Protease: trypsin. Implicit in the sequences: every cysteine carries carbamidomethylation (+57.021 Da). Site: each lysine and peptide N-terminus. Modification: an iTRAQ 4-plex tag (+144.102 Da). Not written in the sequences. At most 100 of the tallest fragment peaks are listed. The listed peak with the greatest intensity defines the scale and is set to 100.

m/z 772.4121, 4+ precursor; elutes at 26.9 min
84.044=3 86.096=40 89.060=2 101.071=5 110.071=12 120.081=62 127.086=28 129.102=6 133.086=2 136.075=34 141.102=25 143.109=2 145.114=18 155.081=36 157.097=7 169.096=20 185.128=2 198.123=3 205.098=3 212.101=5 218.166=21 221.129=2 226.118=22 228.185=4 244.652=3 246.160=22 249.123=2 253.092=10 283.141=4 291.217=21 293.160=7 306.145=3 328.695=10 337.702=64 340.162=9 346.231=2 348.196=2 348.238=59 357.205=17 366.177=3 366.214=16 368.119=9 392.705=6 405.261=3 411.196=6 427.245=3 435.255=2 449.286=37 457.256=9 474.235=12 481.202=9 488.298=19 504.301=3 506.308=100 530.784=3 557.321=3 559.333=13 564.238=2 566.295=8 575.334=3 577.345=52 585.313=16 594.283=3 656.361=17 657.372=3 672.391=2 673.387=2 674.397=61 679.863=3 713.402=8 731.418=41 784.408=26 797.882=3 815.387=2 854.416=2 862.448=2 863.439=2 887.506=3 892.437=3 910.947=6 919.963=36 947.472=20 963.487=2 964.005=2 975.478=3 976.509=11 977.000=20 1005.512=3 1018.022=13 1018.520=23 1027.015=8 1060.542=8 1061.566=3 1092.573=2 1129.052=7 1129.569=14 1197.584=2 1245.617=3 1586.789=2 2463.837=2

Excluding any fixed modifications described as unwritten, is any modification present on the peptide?
No.

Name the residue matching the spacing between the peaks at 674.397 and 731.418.
Taking the difference yields 57.021, in agreement with glycine (G), residue mass 57.021.

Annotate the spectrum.
y1 +K at 291.217; y2 +G at 348.238; y3 +T at 449.286; y4 +G at 506.308; y5 +A at 577.345; y6 +P at 674.397; y6(2+) at 337.702; y7 +G at 731.418; y7(2+) at 366.214; y9 +GV at 887.506; b1 +T at 246.160; b3 +PN at 457.256; b4 +Q at 585.313; b5 +A at 656.361; b6 +Q at 784.408; b7 +Y at 947.472; b8 +I at 1060.542; b14(2+) at 862.448; b15(2+) +D at 919.963; b16(2+) +I at 976.509; b17(2+) +T at 1027.015; y4-H2O at 488.298; y4-H2O(2+) at 244.652; y5-H2O at 559.333; y6-NH3 at 657.372; y6-H2O(2+) at 328.695; y7-H2O at 713.402; y7-H2O(2+) at 357.205; y9-H2O(2+) at 435.255; y19-NH3(2+) at 1005.512; y20-H2O(2+) at 1061.566; b15-H2O(2+) at 910.947; b17-H2O(2+) at 1018.022; b17-NH3(2+) at 1018.520; a1 at 218.166; a4 at 557.321; int(GP-CO) at 127.086; int(GV-CO) at 129.102; int(PA-CO) at 141.102; int(GP) at 155.081; int(GV) at 157.097; int(PA) at 169.096; int(IA) at 185.128; int(FG) at 205.098; int(PN) at 212.101; int(TF-CO) at 221.129; int(GPA) at 226.118; int(TF) at 249.123; int(DH) at 253.092; int(GPAG) at 283.141; int(TFG) at 306.145; int(PNQ) at 340.162; int(LDH) at 366.177; int(DHD) at 368.119; int(LDHD) at 481.202; immonium Q-NH3 at 84.044; immonium L/I at 86.096; immonium Q at 101.071; immonium H at 110.071; immonium F at 120.081; immonium Y at 136.075

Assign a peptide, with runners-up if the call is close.
- TPNQAQYIANILDHDITFGVGPAGTGK (confidence 99%)